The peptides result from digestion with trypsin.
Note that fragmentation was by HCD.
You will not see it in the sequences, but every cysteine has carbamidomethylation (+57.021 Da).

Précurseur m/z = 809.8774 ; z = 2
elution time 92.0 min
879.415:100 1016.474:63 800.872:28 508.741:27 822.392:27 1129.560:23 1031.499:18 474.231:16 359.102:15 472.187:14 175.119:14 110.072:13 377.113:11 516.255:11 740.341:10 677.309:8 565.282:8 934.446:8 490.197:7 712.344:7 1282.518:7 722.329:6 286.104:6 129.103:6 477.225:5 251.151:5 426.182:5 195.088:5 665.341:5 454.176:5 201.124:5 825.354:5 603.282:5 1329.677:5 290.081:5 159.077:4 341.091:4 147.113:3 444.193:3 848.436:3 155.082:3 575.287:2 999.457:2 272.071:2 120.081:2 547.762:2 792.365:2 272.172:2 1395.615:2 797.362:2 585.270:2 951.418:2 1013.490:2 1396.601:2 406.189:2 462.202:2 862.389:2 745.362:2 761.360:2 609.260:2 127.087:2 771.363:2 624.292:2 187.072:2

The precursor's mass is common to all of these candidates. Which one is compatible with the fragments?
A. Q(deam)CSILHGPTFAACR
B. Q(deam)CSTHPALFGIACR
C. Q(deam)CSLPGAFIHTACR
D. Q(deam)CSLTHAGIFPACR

A fits best. The number of matched b and y ions is 19 for A, 7 for B, 11 for C and 10 for D.

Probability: 99%
Peaks accounted for:
175.119 → y1
406.189 → y3
477.225 → y4
624.292 → y5
822.392 → y7
879.415 → y8
1016.474 → y9
508.741 → y9++
1129.560 → y10
565.282 → y10++
1329.677 → y12
665.341 → y12++
745.362 → y13++
290.081 → b2
377.113 → b3
490.197 → b4
603.282 → b5
740.341 → b6
797.362 → b7
862.389 → y8-NH3
999.457 → y9-NH3
272.071 → b2-H2O
359.102 → b3-H2O
472.187 → b4-H2O
585.270 → b5-H2O
722.329 → b6-H2O
462.202 → a4
575.287 → a5
712.344 → a6
800.872 → parent-H2O++
127.087 → GP-CO internal
155.082 → GP internal
195.088 → HG internal
201.124 → SI internal
251.151 → LH internal
110.072 → immonium H
120.081 → immonium F